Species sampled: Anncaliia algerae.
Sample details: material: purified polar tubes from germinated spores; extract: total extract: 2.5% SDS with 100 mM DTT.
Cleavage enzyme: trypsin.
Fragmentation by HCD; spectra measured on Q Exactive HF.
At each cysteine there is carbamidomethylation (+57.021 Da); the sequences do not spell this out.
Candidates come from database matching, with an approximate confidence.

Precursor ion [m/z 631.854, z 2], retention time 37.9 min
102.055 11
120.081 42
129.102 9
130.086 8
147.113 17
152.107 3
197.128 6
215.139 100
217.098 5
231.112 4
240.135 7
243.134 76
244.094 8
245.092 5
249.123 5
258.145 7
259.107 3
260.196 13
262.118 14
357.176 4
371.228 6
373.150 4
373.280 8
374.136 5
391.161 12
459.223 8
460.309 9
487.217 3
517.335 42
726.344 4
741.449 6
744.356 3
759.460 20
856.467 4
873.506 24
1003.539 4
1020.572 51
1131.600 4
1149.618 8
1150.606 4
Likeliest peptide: LEFNELGSLLK - 99%
Elemental formula: C58H95N13O18
Monoisotopic mass: 1261.6918 Da
Share of listed intensity explained: 90%
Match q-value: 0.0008
Protein's organism: Anncaliia algerae
Fragment ions:
102.055 11 imm(E)
120.081 42 imm(F)
129.102 9 y1-H2O
130.086 8 y1-NH3
147.113 17 y1
152.107 3 ?
197.128 6 ?
215.139 100 a2
217.098 5 ?
231.112 4 ?
240.135 7 int(LGS-H2O)
243.134 76 b2
244.094 8 int(NE)
245.092 5 ?
249.123 5 ?
258.145 7 int(LGS)
259.107 3 ?
260.196 13 y2
262.118 14 int(FN)
357.176 4 int(NEL)
371.228 6 y7-H2O++
373.150 4 int(EFN-H2O)
373.280 8 y3
374.136 5 ?
391.161 12 int(EFN)
459.223 8 ?
460.309 9 y4
487.217 3 b4-NH3
517.335 42 y5
726.344 4 ?
741.449 6 y7-H2O
744.356 3 ?
759.460 20 y7
856.467 4 ?
873.506 24 y8
1003.539 4 y9-NH3
1020.572 51 y9
1131.600 4 y10-H2O
1149.618 8 y10
1150.606 4 ?